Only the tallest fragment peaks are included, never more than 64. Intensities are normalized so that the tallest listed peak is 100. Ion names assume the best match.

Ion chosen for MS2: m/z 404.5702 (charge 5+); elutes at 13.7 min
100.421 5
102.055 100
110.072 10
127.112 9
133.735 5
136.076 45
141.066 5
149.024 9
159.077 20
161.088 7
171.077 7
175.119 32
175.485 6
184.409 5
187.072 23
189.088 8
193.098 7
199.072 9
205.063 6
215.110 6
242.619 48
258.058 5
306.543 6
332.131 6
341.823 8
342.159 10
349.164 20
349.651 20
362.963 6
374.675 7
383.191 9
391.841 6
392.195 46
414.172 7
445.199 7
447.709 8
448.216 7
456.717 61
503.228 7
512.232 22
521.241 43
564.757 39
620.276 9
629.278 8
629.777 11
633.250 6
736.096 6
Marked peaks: 175.119 y1; 392.195 y6++; 456.717 y7++; 521.241 y8++; 564.757 y9++; 629.278 y10++; 633.250 b6; 383.191 y6-H2O++; 447.709 y7-H2O++; 512.232 y8-H2O++; 620.276 y10-H2O++; 349.164 b4-CH4SO; 159.077 int GE-CO; 187.072 int GE; 102.055 immonium E; 110.072 immonium H; 136.076 immonium Y; 629.777 y10++ 13C
Candidate: M(ox)AHGYGEESEEERGHER, 90%
Modified residues: oxidation on M1
Calculated monoisotopic mass: 2017.8184 Da
Bond coverage: 7 of 16
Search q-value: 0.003
Residues the ladder does not order: M1-G6, E12-E16

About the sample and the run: Organism(s): Macaca mulatta. Conditions of this sample: material: cerebrospinal fluid. Proteolytic enzyme: trypsin. Recorded with HCD fragmentation (instrument: Q Exactive).